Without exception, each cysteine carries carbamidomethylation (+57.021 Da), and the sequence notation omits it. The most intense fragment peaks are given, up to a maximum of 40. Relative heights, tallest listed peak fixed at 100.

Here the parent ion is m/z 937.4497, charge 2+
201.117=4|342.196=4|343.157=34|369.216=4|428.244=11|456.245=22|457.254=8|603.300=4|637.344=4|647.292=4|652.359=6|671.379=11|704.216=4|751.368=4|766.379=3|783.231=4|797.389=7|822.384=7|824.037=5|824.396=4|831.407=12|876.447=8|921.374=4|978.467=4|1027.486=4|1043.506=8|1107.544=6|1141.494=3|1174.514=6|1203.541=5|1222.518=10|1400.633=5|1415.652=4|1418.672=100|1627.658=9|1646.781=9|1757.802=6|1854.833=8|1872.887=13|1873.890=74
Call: DINIPVDEFCPLQASR, very likely, 90%
Modifications: only the fixed ones
Molecular formula: C81H128N22O27S
Monoisotopic mass: 1872.9040 Da
Precursor error: -10.2 ppm
Explained intensity: 47%
Backbone bonds with an ion: 7 of 15
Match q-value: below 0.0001
Source protein: Poly [ADP-ribose] polymerase (PDIGIT_LOCUS2856, A0A9W4U4P9)
Protein's organism: Periconia digitata
Order not shown by the fragments: D1-N3, P5-V6, P11-R16
Fragment matches:
671.379 → y6
831.407 → y7
978.467 → y8
1107.544 → y9
1418.672 → y12
766.379 → y13++
343.157 → b3
456.245 → b4
652.359 → b6
1043.506 → b9
1203.541 → b10

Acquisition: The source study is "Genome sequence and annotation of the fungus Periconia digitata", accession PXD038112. Organism of origin: Periconia digitata. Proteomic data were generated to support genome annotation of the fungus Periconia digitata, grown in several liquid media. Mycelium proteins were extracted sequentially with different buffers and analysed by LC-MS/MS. Sample details: strain: Y3 (CNCM I-4278); material: mycelium. Digestion: trypsin. Tandem mass spectra were obtained on timsTOF Pro.